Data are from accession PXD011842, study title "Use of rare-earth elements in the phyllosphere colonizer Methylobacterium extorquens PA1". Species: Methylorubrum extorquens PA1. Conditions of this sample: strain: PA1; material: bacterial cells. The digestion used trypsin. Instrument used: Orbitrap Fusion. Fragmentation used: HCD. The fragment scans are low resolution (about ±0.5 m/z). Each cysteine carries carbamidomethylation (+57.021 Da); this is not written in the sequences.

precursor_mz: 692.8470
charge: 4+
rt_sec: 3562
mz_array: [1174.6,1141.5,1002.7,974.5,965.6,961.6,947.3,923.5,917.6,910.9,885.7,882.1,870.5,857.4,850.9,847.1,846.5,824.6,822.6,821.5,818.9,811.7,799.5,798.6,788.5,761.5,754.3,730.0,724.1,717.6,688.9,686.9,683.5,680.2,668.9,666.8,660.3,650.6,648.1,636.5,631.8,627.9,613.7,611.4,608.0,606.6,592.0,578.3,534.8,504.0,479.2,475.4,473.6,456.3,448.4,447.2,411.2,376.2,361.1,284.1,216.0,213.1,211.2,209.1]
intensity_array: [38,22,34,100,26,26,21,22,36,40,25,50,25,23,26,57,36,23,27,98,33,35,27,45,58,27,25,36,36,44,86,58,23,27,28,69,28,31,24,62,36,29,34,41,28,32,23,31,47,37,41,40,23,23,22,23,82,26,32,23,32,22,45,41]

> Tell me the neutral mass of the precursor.
Result 2767.359 Da; calc: (m/z − 1.00728) × 4.

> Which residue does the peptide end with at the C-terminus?
Arginine, symbol R.

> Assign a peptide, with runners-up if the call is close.
VTCADRDLHSGFFGGAAANPIHVLSR (prob. 0.99)

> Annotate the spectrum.
y5 (611.4); y7 (821.5); y9²⁺ (504.0); y13²⁺ (631.8); y17²⁺ (850.9); y18³⁺ (613.7); b3 (361.1); b9²⁺ (534.8); b10²⁺ (578.3); b12²⁺ (680.2); b13²⁺ (754.3); b16²⁺ (846.5); b17²⁺ (882.1); b18²⁺ (917.6); b19²⁺ (974.5); y4-H2O (456.3); b19-H2O²⁺ (965.6); y7 isotope (822.6)

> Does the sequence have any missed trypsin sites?
The missed-cleavage count is 1, with no cut after R6.

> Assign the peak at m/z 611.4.
m/z 611.4: y5, the last 5 residues (HVLSR), charge 1+.

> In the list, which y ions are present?
y5, y7, y9, y13, y17 and y18.

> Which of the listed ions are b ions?
b3, b9, b10, b12, b13, b16, b17, b18 and b19.